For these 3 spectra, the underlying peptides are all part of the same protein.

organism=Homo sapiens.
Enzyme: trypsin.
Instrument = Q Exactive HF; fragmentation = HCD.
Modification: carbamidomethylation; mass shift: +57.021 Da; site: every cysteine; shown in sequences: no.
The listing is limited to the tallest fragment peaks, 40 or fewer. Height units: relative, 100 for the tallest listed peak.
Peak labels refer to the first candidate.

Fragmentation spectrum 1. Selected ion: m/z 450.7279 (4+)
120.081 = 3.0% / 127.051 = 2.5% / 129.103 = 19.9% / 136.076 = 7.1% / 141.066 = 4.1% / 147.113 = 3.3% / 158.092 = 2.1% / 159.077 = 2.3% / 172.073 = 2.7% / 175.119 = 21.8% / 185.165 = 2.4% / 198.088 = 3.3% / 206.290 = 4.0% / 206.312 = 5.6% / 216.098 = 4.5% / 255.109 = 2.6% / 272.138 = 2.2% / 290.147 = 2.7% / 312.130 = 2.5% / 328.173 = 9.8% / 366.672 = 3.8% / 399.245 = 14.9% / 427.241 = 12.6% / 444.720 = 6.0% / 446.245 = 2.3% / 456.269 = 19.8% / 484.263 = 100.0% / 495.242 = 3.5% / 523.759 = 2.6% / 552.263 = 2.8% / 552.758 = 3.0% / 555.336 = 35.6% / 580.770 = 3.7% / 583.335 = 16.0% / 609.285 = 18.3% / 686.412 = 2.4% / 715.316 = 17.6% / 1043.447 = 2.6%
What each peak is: y1 175.119; y2 290.147; y3 446.245; y7++ 366.672; y9++ 444.720; y10++ 495.242; y11++ 523.759; y12++ 552.263; y13++ 580.770; y14++ 609.285; b4 328.173; b5 427.241; b6 484.263; b7 583.335; y1-NH3 158.092; y2-H2O 272.138; y7-NH3 715.316; a5 399.245; a6 456.269; a7 555.336; int. GT-H2O 141.066; int. GT 159.077; int. GGG 172.073; int. GGT-H2O 198.088; int. GGT 216.098
Likeliest peptide: RGGGVGVGGGGTGVGGGDRDR
Confidence: 99%

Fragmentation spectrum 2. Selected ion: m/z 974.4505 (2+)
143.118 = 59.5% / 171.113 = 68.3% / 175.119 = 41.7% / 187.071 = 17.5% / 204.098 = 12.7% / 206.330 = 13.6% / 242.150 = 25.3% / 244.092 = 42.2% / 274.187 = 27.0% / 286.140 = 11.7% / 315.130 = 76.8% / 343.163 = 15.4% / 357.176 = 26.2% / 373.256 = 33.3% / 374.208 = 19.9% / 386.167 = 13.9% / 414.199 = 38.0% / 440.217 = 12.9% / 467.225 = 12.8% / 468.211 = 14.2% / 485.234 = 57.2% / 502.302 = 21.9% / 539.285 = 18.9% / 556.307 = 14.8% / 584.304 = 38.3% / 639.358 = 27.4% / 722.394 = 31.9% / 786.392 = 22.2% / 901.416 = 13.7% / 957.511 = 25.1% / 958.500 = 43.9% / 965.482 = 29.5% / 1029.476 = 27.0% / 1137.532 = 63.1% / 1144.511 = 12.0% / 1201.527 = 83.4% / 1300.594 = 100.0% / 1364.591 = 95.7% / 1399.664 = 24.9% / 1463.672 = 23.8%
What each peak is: y1 175.119; y2 274.187; y3 373.256; y4 502.302; y5 639.358; y6 786.392; y7 901.416; y8 1029.476; y9 1144.511; y10 1201.527; y11 1364.591; b2 171.113; b3 242.150; b4 357.176; b5 485.234; b6 584.304; y6-CH4SO 722.394; y8-CH4SO 965.482; y10-CH4SO 1137.532; y11-CH4SO 1300.594; y12-CH4SO 1399.664; b5-H2O 467.225; b5-NH3 468.211; a2 143.118; a6 556.307; int. AD 187.071; int. DQ 244.092; int. VAD 286.140; int. ADQ 315.130; int. DQV 343.163; int. VADQ 414.199
Likeliest peptide: AVADQVYGDQDM[+15.9949]HEVVR
Confidence: 99%

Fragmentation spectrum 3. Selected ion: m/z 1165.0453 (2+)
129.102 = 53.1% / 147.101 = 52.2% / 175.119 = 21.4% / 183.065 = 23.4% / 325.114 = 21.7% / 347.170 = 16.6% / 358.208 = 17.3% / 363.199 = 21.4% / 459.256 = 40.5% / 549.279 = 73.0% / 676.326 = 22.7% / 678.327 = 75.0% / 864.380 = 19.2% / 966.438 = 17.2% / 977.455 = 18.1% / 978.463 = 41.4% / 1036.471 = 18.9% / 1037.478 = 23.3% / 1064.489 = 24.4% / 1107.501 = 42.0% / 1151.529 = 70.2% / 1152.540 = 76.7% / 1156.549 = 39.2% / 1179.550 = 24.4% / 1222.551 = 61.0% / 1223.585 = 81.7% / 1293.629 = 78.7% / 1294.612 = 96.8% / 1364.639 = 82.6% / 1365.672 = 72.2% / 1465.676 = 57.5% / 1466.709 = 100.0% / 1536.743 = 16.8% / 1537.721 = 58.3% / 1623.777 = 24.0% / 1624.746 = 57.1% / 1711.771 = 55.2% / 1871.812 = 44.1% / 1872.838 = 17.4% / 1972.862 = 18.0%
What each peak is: y1 175.119; y3 363.199; y4 549.279; y5 678.327; y8 977.455; y9 1064.489; y10 1151.529; y11 1222.551; y12 1293.629; y13 1364.639; y14 1465.676; y15 1536.743; y16 1623.777; b4 358.208; b5 459.256; b9 864.380; b11 1036.471; b12 1107.501; parent-NH3++ 1156.549; b11 isotope 1037.478; y10 isotope 1152.540
Likeliest peptide: KASATCSSATAAASSGLEEWTSR
Confidence: 99%

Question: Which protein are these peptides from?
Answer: OTU domain-containing protein 5 (OTUD5, Q96G74).

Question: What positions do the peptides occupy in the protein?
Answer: RGGGVGVGGGGTGVGGGDRDR (32-52), AVADQVYGDQDMHEVVR (228-244), KASATCSSATAAASSGLEEWTSR (429-451).

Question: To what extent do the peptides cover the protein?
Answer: Coverage = 61/571 residues = 11%.